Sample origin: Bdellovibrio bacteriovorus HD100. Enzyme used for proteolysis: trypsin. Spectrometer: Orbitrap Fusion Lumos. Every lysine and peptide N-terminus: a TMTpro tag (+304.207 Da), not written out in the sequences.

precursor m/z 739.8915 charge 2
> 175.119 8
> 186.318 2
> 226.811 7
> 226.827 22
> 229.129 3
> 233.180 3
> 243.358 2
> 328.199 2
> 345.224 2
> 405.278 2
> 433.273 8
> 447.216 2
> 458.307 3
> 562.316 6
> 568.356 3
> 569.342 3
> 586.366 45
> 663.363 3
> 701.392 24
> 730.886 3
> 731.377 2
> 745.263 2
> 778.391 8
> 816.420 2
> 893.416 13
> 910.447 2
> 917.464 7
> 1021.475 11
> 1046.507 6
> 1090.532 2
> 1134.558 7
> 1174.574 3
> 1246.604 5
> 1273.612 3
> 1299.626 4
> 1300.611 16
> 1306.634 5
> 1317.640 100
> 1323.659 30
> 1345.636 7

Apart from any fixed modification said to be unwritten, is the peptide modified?
The answer is no.

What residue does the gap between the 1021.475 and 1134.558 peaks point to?
The spacing comes out at 113.083. That corresponds to leucine or isoleucine (L/I), residue mass 113.084.

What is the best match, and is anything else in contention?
{"QETDDQLVAR": "secure"}

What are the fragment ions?
175.119: y1
345.224: y3
458.307: y4
586.366: y5
701.392: y6
816.420: y7
917.464: y8
1046.507: y9
433.273: b1
562.316: b2
663.363: b3
778.391: b4
893.416: b5
1021.475: b6
1134.558: b7
229.129: y2-NH3
328.199: y3-NH3
569.342: y5-NH3
405.278: a1
730.886: precursor-H2O(2+)
731.377: precursor-NH3(2+)

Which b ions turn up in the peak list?
b1, b2, b3, b4, b5, b6 and b7.

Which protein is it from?
Uncharacterized protein (Bd2744, Q6MJM8), residues 257 to 266.

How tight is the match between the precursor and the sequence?
The mass error is -0.9 ppm, as the calculated m/z is 739.8921.